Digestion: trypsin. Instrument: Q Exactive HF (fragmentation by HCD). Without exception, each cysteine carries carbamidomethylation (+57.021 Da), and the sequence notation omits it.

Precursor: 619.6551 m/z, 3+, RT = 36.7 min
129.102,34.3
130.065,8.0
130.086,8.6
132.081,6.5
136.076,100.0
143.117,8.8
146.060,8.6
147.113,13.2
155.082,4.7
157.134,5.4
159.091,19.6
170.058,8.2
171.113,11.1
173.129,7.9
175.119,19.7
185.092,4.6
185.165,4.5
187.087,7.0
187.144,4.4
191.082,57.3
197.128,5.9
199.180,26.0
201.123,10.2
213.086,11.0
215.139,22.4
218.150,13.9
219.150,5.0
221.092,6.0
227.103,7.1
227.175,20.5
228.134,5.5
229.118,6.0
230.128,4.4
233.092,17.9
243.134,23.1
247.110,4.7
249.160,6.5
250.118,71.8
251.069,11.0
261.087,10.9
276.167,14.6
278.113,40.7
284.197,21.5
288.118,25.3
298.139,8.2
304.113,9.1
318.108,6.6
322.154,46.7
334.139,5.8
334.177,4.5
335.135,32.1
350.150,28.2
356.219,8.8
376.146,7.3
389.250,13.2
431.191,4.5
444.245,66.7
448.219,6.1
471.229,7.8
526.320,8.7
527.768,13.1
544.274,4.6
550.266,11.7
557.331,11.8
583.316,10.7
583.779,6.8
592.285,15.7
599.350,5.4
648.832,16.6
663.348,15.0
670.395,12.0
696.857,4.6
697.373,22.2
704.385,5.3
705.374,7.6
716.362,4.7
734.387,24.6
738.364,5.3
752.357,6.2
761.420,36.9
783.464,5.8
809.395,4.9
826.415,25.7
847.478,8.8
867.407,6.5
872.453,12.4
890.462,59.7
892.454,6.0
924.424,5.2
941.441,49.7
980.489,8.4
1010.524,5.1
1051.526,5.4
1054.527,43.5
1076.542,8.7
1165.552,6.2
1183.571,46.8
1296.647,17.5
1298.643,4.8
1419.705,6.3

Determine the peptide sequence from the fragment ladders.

Neutral mass 1855.943 Da (precursor m/z 619.6551, 3+).

In the y series, reading runs from the C-terminus and begins at water plus a proton (19.018):
y1 175.119: +156.101 = R
y2 276.167: +101.048 = T
y3 389.250: +113.083 = L/I
y(n) 697.373: +308.123 = a stretch that the mass alone does not identify
y(n) 826.415: +129.042 = E
y(n) 941.441: +115.026 = D
y(n) 1054.527: +113.086 = L/I
y(n) 1183.571: +129.044 = E
y(n) 1296.647: +113.076 = L/I
The gap from the last y ion to the whole peptide (MH+) is 560.30, which corresponds to a stretch that the mass alone does not identify

Stepping through the b ions from the N-terminus, beginning from a proton (1.007):
b2 278.113: +277.106 = possibly N + Y (order not shown)
b3 335.135: +57.022 = G
b4 448.219: +113.084 = L/I

Given the precursor mass, the b ion at 448.219 and the y ion at 1296.647 break bonds that are 113.09 apart: L/I

From these steps alone: [277.106 Da]GLLLELDE[308.123 Da]LTR. Each L may be isoleucine.

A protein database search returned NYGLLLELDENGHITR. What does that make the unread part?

Gap 277.106 -> NY (277.106)
Gap 308.123 -> NGH (308.123)
The peptide's calculated mass is 1855.943 Da.

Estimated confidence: secure
Identified fragments: 136.076 -> Y immonium, 175.119 -> y1, 250.118 -> a2, 261.087 -> b2-NH3, 276.167 -> y2, 278.113 -> b2, 284.197 -> GLL internal, 318.108 -> b3-NH3, 334.177 -> YGL internal, 335.135 -> b3, 356.219 -> LLE internal, 389.250 -> y3, 431.191 -> b4-NH3, 448.219 -> b4, 471.229 -> y8++, 527.768 -> y9++, 544.274 -> b5-NH3, 583.779 -> y10-NH3++, 592.285 -> y10++, 648.832 -> y11++, 696.857 -> y12-NH3++, 697.373 -> y6, 705.374 -> y12++, 809.395 -> y7-NH3, 826.415 -> y7, 924.424 -> y8-NH3, 941.441 -> y8, 1054.527 -> y9, 1165.552 -> y10-H2O, 1183.571 -> y10, 1296.647 -> y11